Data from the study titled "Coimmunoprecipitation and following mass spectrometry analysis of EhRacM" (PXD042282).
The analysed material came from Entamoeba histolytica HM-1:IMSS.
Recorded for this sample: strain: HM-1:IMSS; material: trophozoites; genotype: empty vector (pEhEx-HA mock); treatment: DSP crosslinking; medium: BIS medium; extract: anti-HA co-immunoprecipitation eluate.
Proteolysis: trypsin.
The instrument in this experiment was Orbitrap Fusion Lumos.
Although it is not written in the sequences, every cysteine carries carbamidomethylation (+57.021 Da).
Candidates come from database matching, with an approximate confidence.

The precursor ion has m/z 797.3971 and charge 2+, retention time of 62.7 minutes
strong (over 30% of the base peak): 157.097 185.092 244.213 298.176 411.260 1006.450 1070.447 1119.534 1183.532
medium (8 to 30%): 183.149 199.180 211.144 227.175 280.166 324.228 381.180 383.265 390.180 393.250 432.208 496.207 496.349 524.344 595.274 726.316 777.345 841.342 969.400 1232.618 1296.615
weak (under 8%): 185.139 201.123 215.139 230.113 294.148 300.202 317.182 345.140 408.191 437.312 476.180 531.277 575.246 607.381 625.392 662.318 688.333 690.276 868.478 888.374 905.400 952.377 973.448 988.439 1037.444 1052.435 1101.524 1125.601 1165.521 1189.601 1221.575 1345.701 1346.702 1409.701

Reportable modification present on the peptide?
Yes (oxidation on M13).

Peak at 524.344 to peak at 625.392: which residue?
The gap amounts to 101.048; the matching residue is threonine (T) at residue mass 101.048.

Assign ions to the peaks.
{"294.148": "y2 +M[Oxidation]K", "381.180": "y3 +S", "496.207": "y4 +D", "595.274": "y5 +V", "726.316": "y6 +M", "841.342": "y7 +D", "969.400": "y8 +Q", "1070.447": "y9 +T", "1183.532": "y10 +I", "1296.615": "y11 +L", "1409.701": "y12 +I", "185.092": "b2 +SP", "298.176": "b3 +I", "411.260": "b4 +L", "524.344": "b5 +I", "625.392": "b6 +T", "868.478": "b8 +QD", "317.182": "y3-CH4SO", "432.208": "y4-CH4SO", "531.277": "y5-CH4SO", "662.318": "y6-CH4SO", "777.345": "y7-CH4SO", "905.400": "y8-CH4SO", "952.377": "y8-NH3", "1006.450": "y9-CH4SO", "1052.435": "y9-H2O", "1119.534": "y10-CH4SO", "1165.521": "y10-H2O", "1232.618": "y11-CH4SO", "1345.701": "y12-CH4SO", "280.166": "b3-H2O", "393.250": "b4-H2O", "607.381": "b6-H2O", "157.097": "a2", "383.265": "a4", "496.349": "a5", "183.149": "int. PI-CO", "199.180": "int. IL-CO", "211.144": "int. PI", "215.139": "int. IT", "227.175": "int. IL", "230.113": "int. TQ", "324.228": "int. PIL", "345.140": "int. TQD", "437.312": "int. PILI", "476.180": "int. TQDM", "1346.702": "y12-CH4SO isotope"}

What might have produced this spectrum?
SPILITQDMVDSM[Oxidation]K (99%)

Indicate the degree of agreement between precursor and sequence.
The calculated m/z is 797.3968, so the error is +0.4 ppm.

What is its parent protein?
proton-translocating NAD(P)(+) transhydrogenase (EHI_055400, B1N4I3), residues 843 to 856 (not unique: other genes encoding it, 1).

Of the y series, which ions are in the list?
y2, y3, y4, y5, y6, y7, y8, y9, y10, y11 and y12.

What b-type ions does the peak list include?
b2, b3, b4, b5, b6 and b8.